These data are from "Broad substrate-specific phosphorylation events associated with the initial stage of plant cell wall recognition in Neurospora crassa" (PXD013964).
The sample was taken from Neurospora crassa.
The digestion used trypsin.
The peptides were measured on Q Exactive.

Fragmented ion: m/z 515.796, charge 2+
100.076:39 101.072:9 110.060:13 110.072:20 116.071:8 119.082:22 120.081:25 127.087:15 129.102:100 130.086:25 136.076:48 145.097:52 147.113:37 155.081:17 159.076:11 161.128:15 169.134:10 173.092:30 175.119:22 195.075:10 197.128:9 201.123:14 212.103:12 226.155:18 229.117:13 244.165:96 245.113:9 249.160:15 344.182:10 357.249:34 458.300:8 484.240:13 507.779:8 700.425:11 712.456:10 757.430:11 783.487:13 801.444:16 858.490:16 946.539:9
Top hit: ATGTTE(me)VLPK [high, 85%]
Modified residues: methylation on E6
Intensity explained: 53%
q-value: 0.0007
Protein's organism: Neurospora crassa
Fragment assignments: 147.113 is y1 +K, 244.165 is y2 +P, 357.249 is y3 +L, 700.425 is y6 +TE(me)V, 858.490 is y8 +GT, 173.092 is b2 +AT, 129.102 is y1-H2O, 130.086 is y1-NH3, 226.155 is y2-H2O, 155.081 is b2-H2O, 212.103 is b3-H2O, 145.097 is a2, 344.182 is int(TE(me)V)